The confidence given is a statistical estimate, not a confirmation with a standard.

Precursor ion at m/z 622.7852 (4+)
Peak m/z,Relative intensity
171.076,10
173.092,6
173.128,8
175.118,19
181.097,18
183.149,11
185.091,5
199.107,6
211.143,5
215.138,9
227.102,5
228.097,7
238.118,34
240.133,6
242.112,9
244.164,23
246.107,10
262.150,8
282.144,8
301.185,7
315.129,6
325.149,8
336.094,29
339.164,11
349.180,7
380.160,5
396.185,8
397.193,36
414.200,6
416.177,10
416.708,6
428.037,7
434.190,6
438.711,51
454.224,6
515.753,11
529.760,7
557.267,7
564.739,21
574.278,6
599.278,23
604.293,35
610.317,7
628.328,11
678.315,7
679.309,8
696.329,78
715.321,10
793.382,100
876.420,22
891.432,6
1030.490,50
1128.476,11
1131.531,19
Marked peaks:
  175.118 y1
  262.150 y2
  349.180 y3
  599.278 y5
  696.329 y6
  793.382 y7
  397.193 y7^2
  1128.476 y10
  564.739 y10^2
  246.107 b3
  434.190 b5
  678.315 y6-H2O
  679.309 y6-NH3
  876.420 y8-H3PO4
  438.711 y8-H3PO4^2
  1030.490 y10-H3PO4
  515.753 y10-H3PO4^2
  1131.531 y11-H3PO4
  228.097 b3-H2O
  315.129 b4-H2O
  416.177 b5-H2O
  715.321 b8-H2O
  173.092 int. TA
  181.097 int. TP-H2O
  185.091 int. PS
  199.107 int. TP
  215.138 int. IT
  242.112 int. PGS
  282.144 int. PPS
  336.094 int. PGT[+79.9663]
  414.200 int. PGSTA
Proposed peptide: SGTSTPTTPGSTAITPGT[+79.9663]PPSYSSR
Reliability: strong, 90%
Alternatives: none in contention
Elemental formula: C101H163N28O43P
Cleavages seen: 9 of 24
Order not shown by the fragments: S1-T3, S4-T5, P6-T15, P16-T18, S21-Y22

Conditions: Species listed for the study: Macaca mulatta and Rattus norvegicus. The sample: material: dorsolateral prefrontal cortex; time: 28.6 years of age; age group: aged; extract: heat-stable fraction, TiO2 phosphopeptide enrichment. Proteolysis was carried out with trypsin. The mass spectrometer was Q Exactive.